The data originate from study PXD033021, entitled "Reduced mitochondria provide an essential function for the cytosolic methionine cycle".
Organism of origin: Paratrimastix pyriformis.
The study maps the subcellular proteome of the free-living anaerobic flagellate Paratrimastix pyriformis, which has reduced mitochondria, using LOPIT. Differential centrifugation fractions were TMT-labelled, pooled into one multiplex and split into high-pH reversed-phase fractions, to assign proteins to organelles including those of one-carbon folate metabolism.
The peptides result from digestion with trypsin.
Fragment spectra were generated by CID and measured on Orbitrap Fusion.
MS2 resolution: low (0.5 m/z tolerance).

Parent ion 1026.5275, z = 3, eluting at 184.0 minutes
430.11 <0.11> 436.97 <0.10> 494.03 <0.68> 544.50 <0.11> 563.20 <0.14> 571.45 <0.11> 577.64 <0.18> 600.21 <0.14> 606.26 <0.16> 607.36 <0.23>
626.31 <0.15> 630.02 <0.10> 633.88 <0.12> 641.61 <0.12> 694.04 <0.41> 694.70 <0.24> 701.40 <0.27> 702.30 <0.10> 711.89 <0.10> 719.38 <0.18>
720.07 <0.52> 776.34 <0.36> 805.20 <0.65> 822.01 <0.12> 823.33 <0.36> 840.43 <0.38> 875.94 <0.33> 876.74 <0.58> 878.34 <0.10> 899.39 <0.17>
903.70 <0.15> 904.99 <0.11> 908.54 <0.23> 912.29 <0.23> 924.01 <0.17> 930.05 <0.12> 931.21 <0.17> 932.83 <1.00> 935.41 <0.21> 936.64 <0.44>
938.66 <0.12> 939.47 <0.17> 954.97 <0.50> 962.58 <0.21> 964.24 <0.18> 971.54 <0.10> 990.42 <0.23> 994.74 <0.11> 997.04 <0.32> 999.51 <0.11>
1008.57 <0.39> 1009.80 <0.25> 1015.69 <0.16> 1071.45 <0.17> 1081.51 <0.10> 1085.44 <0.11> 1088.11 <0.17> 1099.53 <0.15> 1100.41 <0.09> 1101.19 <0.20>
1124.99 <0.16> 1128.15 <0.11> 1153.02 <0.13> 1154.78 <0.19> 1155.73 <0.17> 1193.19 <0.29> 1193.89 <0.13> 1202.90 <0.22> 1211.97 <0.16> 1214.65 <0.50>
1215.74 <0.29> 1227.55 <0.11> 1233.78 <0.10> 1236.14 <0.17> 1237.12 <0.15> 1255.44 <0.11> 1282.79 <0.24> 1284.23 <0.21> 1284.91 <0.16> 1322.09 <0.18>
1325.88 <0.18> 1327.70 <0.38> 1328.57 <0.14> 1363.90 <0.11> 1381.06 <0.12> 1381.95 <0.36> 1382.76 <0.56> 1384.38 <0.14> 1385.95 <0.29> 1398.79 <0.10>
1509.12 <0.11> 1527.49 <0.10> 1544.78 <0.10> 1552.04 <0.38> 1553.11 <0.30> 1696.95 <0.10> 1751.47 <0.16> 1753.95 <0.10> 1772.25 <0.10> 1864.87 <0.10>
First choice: [TMT6plex]-LEAGTPNIEGAVGLGAAIDYIESLGM[Oxidation]DR, firm, 99%
Intensity explained: 48%
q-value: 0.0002
Peaks accounted for: y4 = 494.03 | y5 = 607.36 | y7 = 823.33 | y8 = 936.64 | y9 = 1099.53 | y10 = 1214.65 | y11 = 1327.70 | y12 = 1398.79 | y16 = 1696.95 | y19^2 = 962.58 | b5 = 701.40 | b9 = 1154.78 | b11 = 1282.79 | b12 = 1381.95 | b13^2 = 720.07 | b14 = 1552.04 | b14^2 = 776.34 | b15^2 = 805.20 | b16^2 = 840.43 | b17^2 = 875.94 | b18^2 = 932.83 | b19^2 = 990.42 | b21^2 = 1128.15 | b23^2 = 1236.14 | y9-18 = 1081.51 | b8-17 = 1008.57 | b12-18 = 1363.90 | b26-18^2 = 1385.95 | b5 M+1 = 702.30 | y9 M+1 = 1100.41 | b9 M+1 = 1155.73 | y10 M+1 = 1215.74 | y11 M+1 = 1328.57 | b14 M+1 = 1553.11